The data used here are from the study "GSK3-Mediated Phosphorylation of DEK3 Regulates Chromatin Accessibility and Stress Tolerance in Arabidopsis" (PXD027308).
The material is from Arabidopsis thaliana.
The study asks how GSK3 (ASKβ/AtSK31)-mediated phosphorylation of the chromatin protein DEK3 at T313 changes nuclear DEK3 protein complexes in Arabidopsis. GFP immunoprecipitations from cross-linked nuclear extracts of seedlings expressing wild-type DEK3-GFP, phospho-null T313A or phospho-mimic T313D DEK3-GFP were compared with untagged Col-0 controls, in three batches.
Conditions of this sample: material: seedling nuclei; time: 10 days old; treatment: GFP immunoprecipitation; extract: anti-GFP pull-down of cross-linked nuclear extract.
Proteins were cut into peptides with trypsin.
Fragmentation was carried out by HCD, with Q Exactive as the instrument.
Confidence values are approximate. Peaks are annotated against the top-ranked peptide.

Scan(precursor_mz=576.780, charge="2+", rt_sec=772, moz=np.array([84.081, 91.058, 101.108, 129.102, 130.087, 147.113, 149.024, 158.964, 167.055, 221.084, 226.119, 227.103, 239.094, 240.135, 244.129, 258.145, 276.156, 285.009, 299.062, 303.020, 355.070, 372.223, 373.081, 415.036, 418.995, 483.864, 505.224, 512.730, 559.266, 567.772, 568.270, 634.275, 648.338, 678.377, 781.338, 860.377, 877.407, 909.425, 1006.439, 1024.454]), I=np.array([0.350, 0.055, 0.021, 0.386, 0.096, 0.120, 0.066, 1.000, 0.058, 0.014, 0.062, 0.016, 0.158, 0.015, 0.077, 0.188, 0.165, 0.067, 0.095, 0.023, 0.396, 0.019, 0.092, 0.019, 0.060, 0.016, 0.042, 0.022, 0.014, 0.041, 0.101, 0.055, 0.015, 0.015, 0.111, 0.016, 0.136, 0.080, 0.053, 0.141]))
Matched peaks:
  147.113 y1 +K
  276.156 y2 +E
  505.224 y4 +ND
  634.275 y5 +E
  781.338 y6 +F
  909.425 y7 +K
  1024.454 y8 +D
  512.730 y8^2
  244.129 b2 +KD
  372.223 b3 +K
  648.338 b5 +FE
  877.407 b7 +ND
  1006.439 b8 +E
  129.102 y1-18
  130.087 y1-17
  258.145 y2-18
  226.119 b2-18
  227.103 b2-17
  860.377 b7-17
  101.108 a1
  567.772 prec-18^2
  568.270 prec-17^2
  84.081 imm K-17
Possible identities:
* KDKFENDEK, 0.99
Formula: C49H77N13O19
Intensity explained: 52%
Cleavages seen: 7 of 8
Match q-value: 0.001